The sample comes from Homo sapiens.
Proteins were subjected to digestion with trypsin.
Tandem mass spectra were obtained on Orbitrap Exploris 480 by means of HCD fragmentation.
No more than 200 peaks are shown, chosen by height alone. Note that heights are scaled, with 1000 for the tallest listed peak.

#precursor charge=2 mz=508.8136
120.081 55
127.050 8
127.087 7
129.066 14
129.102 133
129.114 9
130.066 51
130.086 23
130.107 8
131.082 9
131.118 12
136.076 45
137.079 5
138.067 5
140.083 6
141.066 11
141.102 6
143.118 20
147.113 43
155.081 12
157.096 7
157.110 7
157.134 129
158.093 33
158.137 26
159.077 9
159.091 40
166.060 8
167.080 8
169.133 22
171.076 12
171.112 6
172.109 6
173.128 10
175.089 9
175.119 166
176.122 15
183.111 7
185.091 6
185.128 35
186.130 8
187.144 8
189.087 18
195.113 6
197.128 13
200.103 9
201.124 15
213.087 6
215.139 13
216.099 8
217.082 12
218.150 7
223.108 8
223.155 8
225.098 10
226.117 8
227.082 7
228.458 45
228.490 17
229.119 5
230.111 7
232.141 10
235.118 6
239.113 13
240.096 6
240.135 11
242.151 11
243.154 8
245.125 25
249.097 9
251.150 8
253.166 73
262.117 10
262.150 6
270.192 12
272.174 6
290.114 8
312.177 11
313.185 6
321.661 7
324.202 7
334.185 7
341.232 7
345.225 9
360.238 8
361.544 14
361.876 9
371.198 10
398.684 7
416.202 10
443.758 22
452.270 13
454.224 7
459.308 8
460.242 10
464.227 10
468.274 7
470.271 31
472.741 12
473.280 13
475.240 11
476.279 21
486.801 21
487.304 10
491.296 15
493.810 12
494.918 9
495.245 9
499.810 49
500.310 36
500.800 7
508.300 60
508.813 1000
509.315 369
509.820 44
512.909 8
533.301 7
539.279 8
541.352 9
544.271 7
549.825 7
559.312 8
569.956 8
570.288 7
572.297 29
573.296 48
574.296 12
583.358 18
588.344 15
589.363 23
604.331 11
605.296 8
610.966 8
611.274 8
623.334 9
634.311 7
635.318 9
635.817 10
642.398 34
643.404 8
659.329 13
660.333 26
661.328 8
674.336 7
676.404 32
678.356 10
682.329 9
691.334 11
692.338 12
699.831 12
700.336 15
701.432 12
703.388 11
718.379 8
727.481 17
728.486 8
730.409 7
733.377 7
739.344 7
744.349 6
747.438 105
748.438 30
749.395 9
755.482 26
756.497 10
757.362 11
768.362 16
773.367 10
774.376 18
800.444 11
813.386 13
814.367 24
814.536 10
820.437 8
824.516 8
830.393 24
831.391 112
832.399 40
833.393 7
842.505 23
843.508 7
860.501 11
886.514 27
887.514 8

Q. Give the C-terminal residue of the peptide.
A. Arginine, R.

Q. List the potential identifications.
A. LRASLTLSR, probability 99%

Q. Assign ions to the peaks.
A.
y1: 175.119
y2: 262.150
y4: 476.279
y5: 589.363
y6: 676.404
y7: 747.438
y8++: 452.270
b2: 270.192
b3: 341.232
b5: 541.352
b6: 642.398
b7: 755.482
b8: 842.505
y1-H2O: 157.110
y1-NH3: 158.093
y2-NH3: 245.125
y7-NH3: 730.409
y8-NH3: 886.514
y8-NH3++: 443.758
b2-NH3: 253.166
b3-NH3: 324.202
b6-NH3++: 313.185
a7: 727.481
precursor-H2O++: 499.810
precursor++: 508.813
imm R: 129.114
y1 isotope: 176.122
precursor-H2O++ isotope: 500.310
precursor++ isotope: 509.315
precursor++ 2nd isotope: 509.820
b6 isotope: 643.404
a7 isotope: 728.486
y7 isotope: 748.438
b8 isotope: 843.508
y8-NH3 isotope: 887.514

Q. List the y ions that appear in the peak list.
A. y1, y2, y4, y5, y6, y7 and y8.

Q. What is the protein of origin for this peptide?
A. Transmembrane protein 177 (TMEM177, Q53S58), residues 139 to 147.

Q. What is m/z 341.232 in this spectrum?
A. Peak m/z 341.232 -> b3: the first 3 residues (LRA), charge 1+.

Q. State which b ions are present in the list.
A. b2, b3, b5, b6, b7 and b8.